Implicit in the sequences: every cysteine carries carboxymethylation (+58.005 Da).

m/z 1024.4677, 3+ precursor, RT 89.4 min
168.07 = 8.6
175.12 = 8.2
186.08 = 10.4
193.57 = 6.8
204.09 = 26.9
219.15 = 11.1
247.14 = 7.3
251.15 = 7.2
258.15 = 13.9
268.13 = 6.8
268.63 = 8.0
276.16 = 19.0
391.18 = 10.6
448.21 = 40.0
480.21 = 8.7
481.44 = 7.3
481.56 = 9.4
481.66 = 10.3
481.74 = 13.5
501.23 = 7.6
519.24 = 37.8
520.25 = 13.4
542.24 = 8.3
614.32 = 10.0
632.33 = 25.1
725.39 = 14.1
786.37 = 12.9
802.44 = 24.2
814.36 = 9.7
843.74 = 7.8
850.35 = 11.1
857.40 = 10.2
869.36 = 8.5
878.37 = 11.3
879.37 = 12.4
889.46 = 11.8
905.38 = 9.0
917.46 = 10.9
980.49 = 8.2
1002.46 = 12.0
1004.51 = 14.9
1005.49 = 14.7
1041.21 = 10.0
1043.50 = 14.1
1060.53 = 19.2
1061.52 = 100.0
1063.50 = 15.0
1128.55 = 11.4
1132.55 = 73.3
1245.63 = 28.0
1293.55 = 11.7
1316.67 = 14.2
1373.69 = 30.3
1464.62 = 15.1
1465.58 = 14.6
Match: FVSSSSSGGYGGGYGGGYAGALAGSDGLLAGN(deam)EK
Match probability: 0.90
Mods: deamidation on N32
Formula: C132H195N35O50
Calculated monoisotopic mass: 3070.3792 Da
Intensity explained: 58%
Bond coverage: 16 of 33
Source protein: Keratin, type I cytoskeletal 19 (KRT19, A0A8D1XKL1)
Residues: 52-85
Taxon: Sus scrofa
Explained peaks: 219.15 is a2+; 247.14 is b2+; 258.15 is y2-H2O+; 276.16 is y2+; 391.18 is y3+; 448.21 is y4+; 501.23 is y5-H2O+; 519.24 is y5+; 614.32 is y6-H2O+; 632.33 is y6+; 802.44 is y8+; 917.46 is y9+; 1004.51 is y10+; 1043.50 is y11-H2O+; 1061.52 is y11+; 1132.55 is y12+; 1245.63 is y13+; 1293.55 is b14+; 1316.67 is y14+; 1373.69 is y15+; 1464.62 is b17+

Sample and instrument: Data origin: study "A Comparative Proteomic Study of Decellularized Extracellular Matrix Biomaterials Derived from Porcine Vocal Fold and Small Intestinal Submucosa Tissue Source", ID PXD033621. The material is from Sus scrofa. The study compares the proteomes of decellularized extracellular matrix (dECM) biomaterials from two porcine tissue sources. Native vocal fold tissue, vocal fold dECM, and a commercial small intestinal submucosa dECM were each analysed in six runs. Cleavage enzyme: trypsin. The instrument used was Orbitrap Fusion.